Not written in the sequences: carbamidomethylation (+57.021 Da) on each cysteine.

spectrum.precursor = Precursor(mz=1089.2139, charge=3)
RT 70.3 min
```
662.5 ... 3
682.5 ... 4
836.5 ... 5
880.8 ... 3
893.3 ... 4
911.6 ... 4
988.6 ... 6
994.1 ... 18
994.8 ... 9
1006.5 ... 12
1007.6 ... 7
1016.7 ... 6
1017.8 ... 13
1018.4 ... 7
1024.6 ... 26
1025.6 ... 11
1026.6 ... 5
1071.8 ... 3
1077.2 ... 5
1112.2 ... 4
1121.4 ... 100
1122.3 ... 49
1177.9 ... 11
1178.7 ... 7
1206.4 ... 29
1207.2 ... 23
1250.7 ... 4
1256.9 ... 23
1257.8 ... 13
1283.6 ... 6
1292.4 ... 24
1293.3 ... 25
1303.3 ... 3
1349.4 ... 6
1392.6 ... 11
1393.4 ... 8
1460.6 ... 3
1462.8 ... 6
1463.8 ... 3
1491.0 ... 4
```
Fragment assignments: no ion series assigned
Proposed peptide: none found
Precursor neutral mass: 3264.620 Da

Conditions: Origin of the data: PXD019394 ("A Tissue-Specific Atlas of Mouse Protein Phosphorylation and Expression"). The sample under study is from Mus musculus. Tissue protein extracts separated by SDS-PAGE (65 µg), gel slices digested in-gel with trypsin; phosphopeptides enriched by SCX fractionation and IMAC; LC-MS/MS on LTQ-Velos-Orbitrap. Conditions of this sample: run type: fraction series; material: brain; extract: whole proteome, in-gel tryptic digest; fraction: 4. Digestion enzyme: trypsin. Fragmentation was carried out by CID. MS2 resolution: low (0.5 m/z tolerance).